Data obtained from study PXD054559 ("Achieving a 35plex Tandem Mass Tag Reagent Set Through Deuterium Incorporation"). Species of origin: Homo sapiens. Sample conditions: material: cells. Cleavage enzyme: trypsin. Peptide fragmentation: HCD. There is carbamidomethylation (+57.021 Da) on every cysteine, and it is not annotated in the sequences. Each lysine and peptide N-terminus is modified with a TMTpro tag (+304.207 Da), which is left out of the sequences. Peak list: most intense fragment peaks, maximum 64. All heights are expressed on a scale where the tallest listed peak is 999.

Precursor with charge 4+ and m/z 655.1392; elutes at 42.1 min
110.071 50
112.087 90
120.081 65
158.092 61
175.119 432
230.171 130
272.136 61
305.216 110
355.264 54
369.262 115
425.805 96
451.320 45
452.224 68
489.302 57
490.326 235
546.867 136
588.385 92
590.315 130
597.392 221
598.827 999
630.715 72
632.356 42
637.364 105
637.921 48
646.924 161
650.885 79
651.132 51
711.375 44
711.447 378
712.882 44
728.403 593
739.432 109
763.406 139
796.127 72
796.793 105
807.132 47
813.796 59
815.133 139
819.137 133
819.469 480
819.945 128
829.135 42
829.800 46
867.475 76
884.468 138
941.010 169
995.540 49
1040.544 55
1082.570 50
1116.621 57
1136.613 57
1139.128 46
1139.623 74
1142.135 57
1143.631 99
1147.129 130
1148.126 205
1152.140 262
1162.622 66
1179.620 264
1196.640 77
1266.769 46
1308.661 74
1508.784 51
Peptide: KIEITVEPSQRPGTAINR, probability 99%
PTMs: only the fixed ones; Calculated mass: 2616.5208 Da; Precursor mass error: +2.6 ppm; Explained intensity: 67%; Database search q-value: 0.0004; Protein: TGF-beta-activated kinase 1 and MAP3K7-binding protein 3 (TAB3, Q8N5C8); Taxon: Homo sapiens
Peak labels:
* 112.087 = imm. R-NH3
* 158.092 = y1-NH3
* 175.119 = y1
* 272.136 = y2-NH3
* 305.216 = tag ion
* 369.262 = b1²⁺
* 425.805 = b2²⁺
* 490.326 = b3²⁺
* 546.867 = b4²⁺
* 588.385 = b5-H2O²⁺
* 590.315 = y11-NH3²⁺
* 597.392 = b5²⁺
* 598.827 = y11²⁺
* 630.715 = b11³⁺
* 637.921 = b6-H2O²⁺
* 646.924 = b6²⁺
* 650.885 = precursor-NH3⁴⁺
* 651.132 = precursor-NH3⁴⁺+i
* 711.375 = y7-NH3
* 711.447 = b7²⁺
* 712.882 = y13²⁺
* 728.403 = y7
* 739.432 = b15³⁺
* 763.406 = y14²⁺
* 815.133 = b17³⁺
* 819.945 = y15²⁺
* 867.475 = y8-NH3
* 884.468 = y16²⁺
* 941.010 = y17²⁺
* 995.540 = y9-NH3
* 1082.570 = y10-NH3
* 1179.620 = y11-NH3
* 1196.640 = y11
* 1308.661 = y12-NH3
* 1508.784 = y14-NH3